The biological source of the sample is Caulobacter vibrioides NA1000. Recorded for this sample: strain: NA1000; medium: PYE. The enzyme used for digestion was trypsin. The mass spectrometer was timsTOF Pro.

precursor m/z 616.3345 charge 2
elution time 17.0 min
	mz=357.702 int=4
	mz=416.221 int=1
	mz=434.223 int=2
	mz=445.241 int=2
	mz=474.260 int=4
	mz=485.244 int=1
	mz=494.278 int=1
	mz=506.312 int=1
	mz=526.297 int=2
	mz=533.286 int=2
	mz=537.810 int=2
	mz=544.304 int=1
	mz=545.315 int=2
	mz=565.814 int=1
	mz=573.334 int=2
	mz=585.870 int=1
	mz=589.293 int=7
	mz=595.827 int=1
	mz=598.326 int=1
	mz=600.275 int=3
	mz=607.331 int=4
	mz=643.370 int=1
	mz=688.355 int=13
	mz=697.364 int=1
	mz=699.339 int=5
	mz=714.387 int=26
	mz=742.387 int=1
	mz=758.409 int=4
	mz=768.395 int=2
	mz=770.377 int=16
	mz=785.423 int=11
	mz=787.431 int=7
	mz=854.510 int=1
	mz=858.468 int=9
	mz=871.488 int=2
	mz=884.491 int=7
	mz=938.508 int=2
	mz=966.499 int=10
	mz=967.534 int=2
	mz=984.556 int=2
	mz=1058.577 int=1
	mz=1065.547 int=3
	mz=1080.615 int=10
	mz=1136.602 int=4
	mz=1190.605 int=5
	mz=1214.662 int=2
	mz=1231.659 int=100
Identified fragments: y_4 at 474.260 | y_5 at 589.293 | y_6 at 688.355 | y_7 at 787.431 | y_8 at 858.468 | y_11 2+ at 565.814 | b_5 at 445.241 | b_6 at 544.304 | b_7 at 643.370 | b_8 at 758.409 | b_9 at 871.488 | b_6-H2O at 526.297 | prec-H2O 2+ at 607.331 | prec at 1231.659
Top hit: TGSKAVVDLEGR
Estimated confidence: secure
Theoretical neutral mass: 1230.6568 Da | Precursor error: -1.9 ppm | Share of listed intensity explained: 54% | Cleavages seen: 7 of 11 | From protein: TonB-dependent outer membrane receptor (CCNA_01738, A0A0H3C848) | Location: 741-752 | Species: Caulobacter vibrioides | Precursor neutral mass: 1230.654 Da | Stretches of unproven order: G2-K4, E10-R12
Likely interfering peptide: RAAGEDVAPVVAPAAGDKR (3+, m/z 617.33): b_5 at 485.244 | b_6 at 600.275 | b_7 at 699.339 | y_7 at 714.387 | b_8 at 770.377 | y_8 at 785.423 | y_9 at 884.491 | b_10 at 966.499 | y_11 at 1080.615 | b_12 at 1136.602